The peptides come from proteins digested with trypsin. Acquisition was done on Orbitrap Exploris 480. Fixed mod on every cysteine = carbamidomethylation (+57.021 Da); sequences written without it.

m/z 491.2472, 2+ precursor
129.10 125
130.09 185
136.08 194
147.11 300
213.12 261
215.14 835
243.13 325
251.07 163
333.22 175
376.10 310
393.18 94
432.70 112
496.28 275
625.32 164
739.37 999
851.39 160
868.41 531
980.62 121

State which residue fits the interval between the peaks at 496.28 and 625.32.
The difference is 129.04, which corresponds to glutamate (E), residue mass 129.04.

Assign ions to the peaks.
129.10 is y1-H2O | 130.09 is y1-NH3 | 136.08 is imm Y | 147.11 is y1 | 215.14 is a2 | 243.13 is b2 | 333.22 is y3 | 496.28 is y4 | 625.32 is y5 | 739.37 is y6 | 851.39 is y7-NH3 | 868.41 is y7

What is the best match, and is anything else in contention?
LENEYSVK
ID confidence: confident, 99%

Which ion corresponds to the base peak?
m/z 739.37, ion y6, the last 6 residues (NEYSVK), charge 1+.

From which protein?
DNA, SC005 (AO090005001229, Q2UQI8, Aspergillus oryzae), residues 39 to 46.

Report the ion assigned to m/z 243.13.
Assignment for m/z 243.13: b2, i.e. the first 2 residues (LE), charge 1+.

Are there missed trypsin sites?
The peptide contains none.